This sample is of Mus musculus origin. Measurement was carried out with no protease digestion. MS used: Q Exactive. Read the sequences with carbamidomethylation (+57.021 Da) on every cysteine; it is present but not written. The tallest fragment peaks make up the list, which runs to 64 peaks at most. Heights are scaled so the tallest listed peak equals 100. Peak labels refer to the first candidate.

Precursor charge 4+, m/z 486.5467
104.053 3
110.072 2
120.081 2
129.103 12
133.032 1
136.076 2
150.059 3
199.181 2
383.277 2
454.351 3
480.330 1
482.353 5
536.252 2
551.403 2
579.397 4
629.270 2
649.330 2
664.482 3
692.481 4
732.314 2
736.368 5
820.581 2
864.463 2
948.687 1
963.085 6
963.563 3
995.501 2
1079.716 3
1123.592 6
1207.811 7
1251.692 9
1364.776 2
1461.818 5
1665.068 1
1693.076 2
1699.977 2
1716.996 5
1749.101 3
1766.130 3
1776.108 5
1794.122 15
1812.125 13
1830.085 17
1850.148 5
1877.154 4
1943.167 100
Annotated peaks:
m/z 104.053: immonium M
m/z 150.059: y1
m/z 199.181: a2
m/z 383.277: b3
m/z 454.351: a4
m/z 482.353: b4
m/z 536.252: y4
m/z 551.403: a5
m/z 579.397: b5
m/z 649.330: y5
m/z 692.481: b6
m/z 736.368: y6
m/z 820.581: b7
m/z 864.463: y7
m/z 948.687: b8
m/z 995.501: y8
m/z 1079.716: b9
m/z 1123.592: y9
m/z 1207.811: b10
m/z 1251.692: y10
m/z 1364.776: y11
m/z 1461.818: y12
m/z 1665.068: a14
m/z 1693.076: b14
m/z 1699.977: y14-NH3
m/z 1716.996: y14
m/z 1766.130: a15
m/z 1776.108: b15-H2O
m/z 1794.122: b15
m/z 1830.085: y15
m/z 1943.167: precursor
Match: LIRVPLKKMKSIRETM (firm, 99%)
Theoretical neutral mass: 1942.1584 Da
Share of listed intensity explained: 79%
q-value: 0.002
Source protein: Gastricsin (Pgc, Q9D7R7)
Protein positions: 18-33
Taxon: Mus musculus
Precursor neutral mass: 1942.158 Da